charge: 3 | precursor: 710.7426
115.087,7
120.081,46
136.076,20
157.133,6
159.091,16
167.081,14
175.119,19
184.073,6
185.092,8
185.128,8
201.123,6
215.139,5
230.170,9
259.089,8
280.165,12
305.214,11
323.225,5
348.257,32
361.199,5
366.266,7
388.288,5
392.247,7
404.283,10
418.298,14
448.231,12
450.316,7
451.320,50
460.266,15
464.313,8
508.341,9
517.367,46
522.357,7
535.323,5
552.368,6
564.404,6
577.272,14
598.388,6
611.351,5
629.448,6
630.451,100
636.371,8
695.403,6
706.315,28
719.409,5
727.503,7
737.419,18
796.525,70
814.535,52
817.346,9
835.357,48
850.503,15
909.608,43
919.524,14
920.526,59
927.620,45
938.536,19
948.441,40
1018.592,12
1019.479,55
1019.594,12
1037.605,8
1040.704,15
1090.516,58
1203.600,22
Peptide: [+304.2071]-LVLPSLLAALEEESWR
Confidence: confident
Modifications: a TMTpro tag on the N-terminus
Formula: C92[13C]7H161N21[15N]2O28
Mass error: +0.1 ppm
Backbone bonds with an ion: 15 of 15
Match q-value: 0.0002
Order not fixed by the main ion series: none
Peak annotations: 157.133 internal-LA-CO | 159.091 Imm-W | 167.081 internal-PS-H2O | 175.119 y1 | 185.092 internal-PS | 185.128 internal-LA | 201.123 internal-SL | 305.214 whole tag | 361.199 y2 | 418.298 b1 | 448.231 y3 | 517.367 b2 | 577.272 y4 | 630.451 b3 | 706.315 y5 | 727.503 b4 | 796.525 b5-H2O | 814.535 b5 | 817.346 y6-H2O | 835.357 y6 | 909.608 b6-H2O | 927.620 b6 | 948.441 y7 | 1019.479 y8 | 1040.704 b7 | 1090.516 y9 | 1203.600 y10

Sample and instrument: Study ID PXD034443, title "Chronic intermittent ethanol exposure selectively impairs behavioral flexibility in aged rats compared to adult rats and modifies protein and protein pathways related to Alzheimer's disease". Taxon: Rattus norvegicus. The sample: material: hippocampus; time: young adult (8 weeks old at start); tmt mix: ethanol gavage and water gavage rats; fraction: 17. The peptides come from proteins digested with trypsin. Source instrument: Q Exactive HF.